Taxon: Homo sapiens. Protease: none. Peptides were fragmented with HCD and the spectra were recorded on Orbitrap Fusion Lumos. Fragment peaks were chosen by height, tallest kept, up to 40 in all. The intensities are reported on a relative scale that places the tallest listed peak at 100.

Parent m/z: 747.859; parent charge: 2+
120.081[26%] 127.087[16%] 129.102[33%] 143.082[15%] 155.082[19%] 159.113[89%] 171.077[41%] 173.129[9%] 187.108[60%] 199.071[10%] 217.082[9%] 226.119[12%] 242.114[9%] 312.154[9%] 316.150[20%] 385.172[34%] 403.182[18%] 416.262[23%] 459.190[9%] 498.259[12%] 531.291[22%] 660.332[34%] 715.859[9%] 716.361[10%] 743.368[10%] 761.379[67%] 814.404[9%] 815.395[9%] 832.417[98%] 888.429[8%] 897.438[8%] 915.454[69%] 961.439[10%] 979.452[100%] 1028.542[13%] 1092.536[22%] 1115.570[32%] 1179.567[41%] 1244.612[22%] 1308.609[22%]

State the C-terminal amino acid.
L/I, leucine or isoleucine.

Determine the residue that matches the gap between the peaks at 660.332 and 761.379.
The gap is 101.047, which matches threonine (T), residue mass 101.048.

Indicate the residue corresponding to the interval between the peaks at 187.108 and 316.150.
The gap equals 129.042 and corresponds to glutamate (E), which has a residue mass of 129.043.

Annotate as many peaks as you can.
{"y3 +RQL": 416.262, "y4 +D": 531.291, "y5 +E": 660.332, "y6 +T": 761.379, "y7 +A": 832.417, "y8 +M[Oxidation]": 979.452, "y9 +I": 1092.536, "y10 +S": 1179.567, "y11 +E": 1308.609, "b2 +SV": 187.108, "b3 +E": 316.150, "b4 +S": 403.182, "y6-18": 743.368, "y7-18": 814.404, "y7-17": 815.395, "y8-64": 915.454, "y8-18": 961.439, "y9-64": 1028.542, "y10-64": 1115.570, "y11-64": 1244.612, "b4-18": 385.172, "b5-18": 498.259, "a2": 159.113, "prec-64(2+)": 715.859, "int. ES-18": 199.071, "int. ES": 217.082, "prec-64(2+) M+1": 716.361}

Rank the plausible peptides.
SVESIM[Oxidation]ATEDRQL (confidence 0.99)

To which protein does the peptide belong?
Carbamoyl-phosphate synthase [ammonia], mitochondrial (CPS1, P31327), residues 537 to 549.

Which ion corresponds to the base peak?
m/z: 979.452 | Ion: y8 | Description: the last 8 residues (MATEDRQL), charge 1+

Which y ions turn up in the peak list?
y3, y4, y5, y6, y7, y8, y9, y10 and y11.